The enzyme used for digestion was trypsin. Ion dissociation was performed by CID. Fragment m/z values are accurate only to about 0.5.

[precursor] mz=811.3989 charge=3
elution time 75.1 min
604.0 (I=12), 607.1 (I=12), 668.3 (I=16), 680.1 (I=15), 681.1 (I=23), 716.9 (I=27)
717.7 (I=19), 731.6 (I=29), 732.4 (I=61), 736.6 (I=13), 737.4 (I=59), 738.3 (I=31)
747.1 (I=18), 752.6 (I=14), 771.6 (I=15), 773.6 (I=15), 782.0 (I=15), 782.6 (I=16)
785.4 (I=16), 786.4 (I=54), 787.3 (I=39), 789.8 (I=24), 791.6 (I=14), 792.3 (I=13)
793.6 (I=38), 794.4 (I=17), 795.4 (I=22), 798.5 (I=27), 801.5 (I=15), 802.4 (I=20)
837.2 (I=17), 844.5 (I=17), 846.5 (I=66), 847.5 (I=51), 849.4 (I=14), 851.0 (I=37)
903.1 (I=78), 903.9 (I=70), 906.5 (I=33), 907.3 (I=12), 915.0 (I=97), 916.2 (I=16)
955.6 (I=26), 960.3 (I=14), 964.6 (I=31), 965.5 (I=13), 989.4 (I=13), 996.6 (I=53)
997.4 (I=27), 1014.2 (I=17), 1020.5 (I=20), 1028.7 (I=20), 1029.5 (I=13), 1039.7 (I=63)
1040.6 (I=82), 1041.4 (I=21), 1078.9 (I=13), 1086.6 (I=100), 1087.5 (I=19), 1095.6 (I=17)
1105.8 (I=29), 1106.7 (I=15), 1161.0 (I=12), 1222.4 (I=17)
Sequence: LFDEVQEVIYCPAAVHNDLEK, probability 99%
Monoisotopic mass: 2431.1730 Da
Precursor error: +0.8 ppm
Explained intensity: 25%
Bond coverage: 7 of 20
Peaks accounted for: 732.4 -> b6 | 786.4 -> y14(2+) | 789.8 -> b14(2+) | 851.0 -> y15(2+) | 915.0 -> y16(2+) | 964.6 -> y17(2+) | 996.6 -> y9 | 1086.6 -> y19(2+)